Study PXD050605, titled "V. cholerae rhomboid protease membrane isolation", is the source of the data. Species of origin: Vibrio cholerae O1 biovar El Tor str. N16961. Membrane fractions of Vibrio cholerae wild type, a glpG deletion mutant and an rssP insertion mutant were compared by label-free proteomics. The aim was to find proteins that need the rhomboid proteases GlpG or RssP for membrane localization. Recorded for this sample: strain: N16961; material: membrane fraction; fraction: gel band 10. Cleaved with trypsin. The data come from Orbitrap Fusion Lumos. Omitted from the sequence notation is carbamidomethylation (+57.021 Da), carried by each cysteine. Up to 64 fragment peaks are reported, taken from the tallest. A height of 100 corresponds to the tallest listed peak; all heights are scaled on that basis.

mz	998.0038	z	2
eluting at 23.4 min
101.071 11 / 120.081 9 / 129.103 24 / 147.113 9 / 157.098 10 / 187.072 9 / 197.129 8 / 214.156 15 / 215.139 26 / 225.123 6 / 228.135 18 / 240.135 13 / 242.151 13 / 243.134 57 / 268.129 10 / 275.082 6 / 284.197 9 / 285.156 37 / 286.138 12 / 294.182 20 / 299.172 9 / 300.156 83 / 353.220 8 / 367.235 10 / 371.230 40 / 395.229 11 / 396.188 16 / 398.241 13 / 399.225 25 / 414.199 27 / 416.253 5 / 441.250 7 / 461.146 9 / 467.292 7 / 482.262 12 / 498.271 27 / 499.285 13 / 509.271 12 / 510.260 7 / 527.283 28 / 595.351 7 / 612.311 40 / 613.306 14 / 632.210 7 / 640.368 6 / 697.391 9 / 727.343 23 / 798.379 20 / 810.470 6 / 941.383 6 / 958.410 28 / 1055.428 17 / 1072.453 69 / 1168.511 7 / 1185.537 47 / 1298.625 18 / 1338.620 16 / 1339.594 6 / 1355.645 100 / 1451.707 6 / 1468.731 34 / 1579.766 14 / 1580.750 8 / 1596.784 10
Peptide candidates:
* IEGVQIGLINCADNGFFK - 50%
* IEGVQIGLLNCADNGFFK - 50%
These differ only by I and L, which have the same mass.
Neutral mass: 1993.993 Da
Annotation (first sequence):
m/z 101.071: imm. Q
m/z 120.081: imm. F
m/z 129.103: y1-18
m/z 147.113: y1
m/z 157.098: GV internal
m/z 187.072: EG internal
m/z 214.156: QI-28 internal
m/z 215.139: a2
m/z 225.123: b2-18
m/z 228.135: VQ internal
m/z 242.151: QI internal
m/z 243.134: b2
m/z 268.129: EGV-18 internal
m/z 275.082: NC internal
m/z 284.197: IGL internal
m/z 285.156: GVQ internal
m/z 286.138: EGV internal
m/z 294.182: y2
m/z 299.172: QIG internal
m/z 300.156: b3
m/z 371.230: a4
m/z 398.241: GVQI internal
m/z 399.225: b4
m/z 414.199: EGVQ internal
m/z 441.250: y3
m/z 461.146: NCAD internal
m/z 498.271: y4
m/z 499.285: a5
m/z 509.271: b5-18
m/z 510.260: b5-17
m/z 527.283: b5
m/z 612.311: y5
m/z 640.368: b6
m/z 697.391: b7
m/z 727.343: y6
m/z 798.379: y7
m/z 810.470: b8
m/z 941.383: y8-17
m/z 958.410: y8
m/z 1055.428: y9-17
m/z 1072.453: y9
m/z 1168.511: y10-17
m/z 1185.537: y10
m/z 1298.625: y11
m/z 1338.620: y12-17
m/z 1355.645: y12
m/z 1451.707: y13-17
m/z 1468.731: y13
m/z 1579.766: y14-17
m/z 1596.784: y14